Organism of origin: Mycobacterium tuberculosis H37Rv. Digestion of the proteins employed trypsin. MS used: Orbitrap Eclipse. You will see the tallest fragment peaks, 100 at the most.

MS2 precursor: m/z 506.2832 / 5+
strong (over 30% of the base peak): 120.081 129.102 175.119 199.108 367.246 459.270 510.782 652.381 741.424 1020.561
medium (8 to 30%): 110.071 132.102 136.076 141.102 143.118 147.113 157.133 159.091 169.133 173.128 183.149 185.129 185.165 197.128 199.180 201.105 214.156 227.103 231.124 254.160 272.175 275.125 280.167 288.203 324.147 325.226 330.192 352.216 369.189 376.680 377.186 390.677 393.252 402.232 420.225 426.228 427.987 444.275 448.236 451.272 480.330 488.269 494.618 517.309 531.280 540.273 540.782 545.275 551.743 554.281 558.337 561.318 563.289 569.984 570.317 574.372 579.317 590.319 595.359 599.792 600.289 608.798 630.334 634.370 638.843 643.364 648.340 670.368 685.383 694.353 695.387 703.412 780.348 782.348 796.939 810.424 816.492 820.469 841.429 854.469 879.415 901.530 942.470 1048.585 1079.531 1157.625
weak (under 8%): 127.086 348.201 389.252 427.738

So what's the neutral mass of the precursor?
2526.380 Da, which is the difference m/z − 1.00728 multiplied by 5.

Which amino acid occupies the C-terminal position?
Arginine (R).

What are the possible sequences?
RPLIDGPAPEPVKHPIDHVGVQR
Probability correct: 99%
Next best: none found

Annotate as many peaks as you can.
175.119 -> y1 +R, 459.270 -> y4 +GVQ, 558.337 -> y5 +V, 695.387 -> y6 +H, 348.201 -> y6^2+, 810.424 -> y7 +D, 1020.561 -> y9 +PI, 510.782 -> y9^2+, 1157.625 -> y10 +H, 579.317 -> y10^2+, 643.364 -> y11^2+ +K, 741.424 -> y13^2+ +PV, 494.618 -> y13^3+, 854.469 -> y15^2+ +PE, 569.984 -> y15^3+, 254.160 -> b2 +RP, 367.246 -> b3 +L, 480.330 -> b4 +I, 595.359 -> b5 +D, 652.381 -> b6 +G, 820.469 -> b8 +PA, 570.317 -> y10-18^2+, 796.939 -> y14-18^2+, 634.370 -> b6-18, 325.226 -> int PVK, 110.071 -> imm H

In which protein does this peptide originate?
Sulfite reductase [ferredoxin] (sir, P9WJ03), residues 314 to 336.